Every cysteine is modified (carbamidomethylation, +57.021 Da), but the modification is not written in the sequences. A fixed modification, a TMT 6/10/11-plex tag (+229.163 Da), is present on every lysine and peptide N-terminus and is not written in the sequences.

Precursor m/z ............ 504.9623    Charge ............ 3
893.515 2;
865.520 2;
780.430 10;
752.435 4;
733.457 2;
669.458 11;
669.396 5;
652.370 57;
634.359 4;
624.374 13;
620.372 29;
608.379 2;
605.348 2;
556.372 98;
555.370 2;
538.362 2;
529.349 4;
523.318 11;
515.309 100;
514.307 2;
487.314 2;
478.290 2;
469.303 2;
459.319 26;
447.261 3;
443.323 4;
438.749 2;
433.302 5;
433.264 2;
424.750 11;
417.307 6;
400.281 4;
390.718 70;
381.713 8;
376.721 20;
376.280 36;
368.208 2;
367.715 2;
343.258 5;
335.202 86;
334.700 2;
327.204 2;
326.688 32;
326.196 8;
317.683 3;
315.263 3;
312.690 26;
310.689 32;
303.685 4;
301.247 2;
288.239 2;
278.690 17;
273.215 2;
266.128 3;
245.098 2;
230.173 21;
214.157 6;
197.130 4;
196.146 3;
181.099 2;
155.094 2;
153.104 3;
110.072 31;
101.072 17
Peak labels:
m/z 376.280: y1 +K
m/z 523.318: y2 +M(ox)
m/z 620.372: y3 +P
m/z 310.689: y3^2
m/z 733.457: y4 +L
m/z 343.258: b1 +I
m/z 400.281: b2 +G
m/z 515.309: b3 +D
m/z 652.370: b4 +H
m/z 326.688: b4^2
m/z 780.430: b5 +Q
m/z 390.718: b5^2
m/z 893.515: b6 +L
m/z 447.261: b6^2
m/z 459.319: y2-64
m/z 556.372: y3-64
m/z 278.690: y3-64^2
m/z 669.458: y4-64
m/z 634.359: b4-18
m/z 317.683: b4-18^2
m/z 381.713: b5-18^2
m/z 438.749: b6-17^2
m/z 315.263: a1
m/z 487.314: a3
m/z 624.374: a4
m/z 752.435: a5
m/z 865.520: a6
m/z 245.098: PM(ox) internal
m/z 266.128: HQ internal
m/z 101.072: imm. Q
m/z 110.072: imm. H
m/z 230.173: tag ion
Plausible peptides:
#1 IGDHQLPM(ox)K, near certain
Formula: C61[13C]8H115N15[15N]2O18S
Theoretical neutral mass: 1511.8536 Da
Precursor error: +7.6 ppm
Protein match: PSP1 domain protein (Dhaf_0062, B8FY26)
Protein positions: 93-101
Taxon: Desulfitobacterium hafniense

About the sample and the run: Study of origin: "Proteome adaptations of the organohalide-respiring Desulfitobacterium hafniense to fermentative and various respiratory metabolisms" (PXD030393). The sample originates from Desulfitobacterium hafniense DCB-2. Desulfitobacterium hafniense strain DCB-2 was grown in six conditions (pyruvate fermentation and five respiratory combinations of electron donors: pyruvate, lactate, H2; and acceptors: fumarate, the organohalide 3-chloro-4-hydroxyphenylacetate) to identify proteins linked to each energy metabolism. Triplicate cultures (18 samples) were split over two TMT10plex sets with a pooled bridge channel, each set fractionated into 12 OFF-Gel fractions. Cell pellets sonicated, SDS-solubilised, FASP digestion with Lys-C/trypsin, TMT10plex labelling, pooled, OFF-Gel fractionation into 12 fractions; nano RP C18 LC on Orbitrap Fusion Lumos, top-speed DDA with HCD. Experimental condition: strain: DCB-2; material: cells; extract: OFF-Gel peptide fraction; fraction: 09. Digested with trypsin. Instrument used: Orbitrap Fusion Lumos. Fragmentation used: HCD.